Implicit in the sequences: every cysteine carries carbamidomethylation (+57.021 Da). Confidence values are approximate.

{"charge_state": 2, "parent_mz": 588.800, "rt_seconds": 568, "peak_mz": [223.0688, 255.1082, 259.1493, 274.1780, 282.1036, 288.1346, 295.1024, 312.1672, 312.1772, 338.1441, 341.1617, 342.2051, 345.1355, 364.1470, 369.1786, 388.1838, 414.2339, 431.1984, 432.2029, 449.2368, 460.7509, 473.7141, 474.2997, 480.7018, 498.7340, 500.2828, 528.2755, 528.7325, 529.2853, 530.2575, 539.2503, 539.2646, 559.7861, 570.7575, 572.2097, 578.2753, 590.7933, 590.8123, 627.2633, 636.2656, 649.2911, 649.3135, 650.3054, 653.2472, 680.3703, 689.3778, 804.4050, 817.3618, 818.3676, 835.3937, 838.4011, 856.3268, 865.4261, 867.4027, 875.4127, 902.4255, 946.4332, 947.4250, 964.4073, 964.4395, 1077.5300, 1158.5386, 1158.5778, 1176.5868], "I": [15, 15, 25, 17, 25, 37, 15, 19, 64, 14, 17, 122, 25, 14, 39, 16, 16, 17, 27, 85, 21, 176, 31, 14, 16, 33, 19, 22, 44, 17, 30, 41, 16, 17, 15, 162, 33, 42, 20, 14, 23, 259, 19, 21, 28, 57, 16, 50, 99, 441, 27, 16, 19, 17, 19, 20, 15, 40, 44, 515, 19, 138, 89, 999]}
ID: VIEWAEHHR, 99%
Formula: C53H77N17O14
Calculated monoisotopic mass: 1175.5836 Da
Protein match: Suppressor of kinetochore protein 1 (SKP1, P52286)
Taxon: Saccharomyces cerevisiae
Peak assignments: 312.1772 y2 | 338.1441 internal AEH | 342.2051 b3 | 432.2029 y3-NH3 | 449.2368 y3 | 473.7141 y7-H2O++ | 500.2828 a4 | 528.2755 b4 | 530.2575 y8-H2O++ | 539.2646 y8++ | 578.2753 y4 | 649.3135 y5 | 818.3676 y6-NH3 | 835.3937 y6 | 865.4261 b7 | 946.4332 y7-H2O | 947.4250 y7-NH3 | 964.4395 y7 | 1077.5300 y8 | 1176.5868 precursor

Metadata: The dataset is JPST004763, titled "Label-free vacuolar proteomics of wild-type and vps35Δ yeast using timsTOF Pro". Organism: Saccharomyces cerevisiae. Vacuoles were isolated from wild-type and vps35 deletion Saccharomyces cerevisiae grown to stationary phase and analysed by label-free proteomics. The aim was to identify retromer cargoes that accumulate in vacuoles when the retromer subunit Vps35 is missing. Enzyme: trypsin. Instrument for these spectra: timsTOF Pro.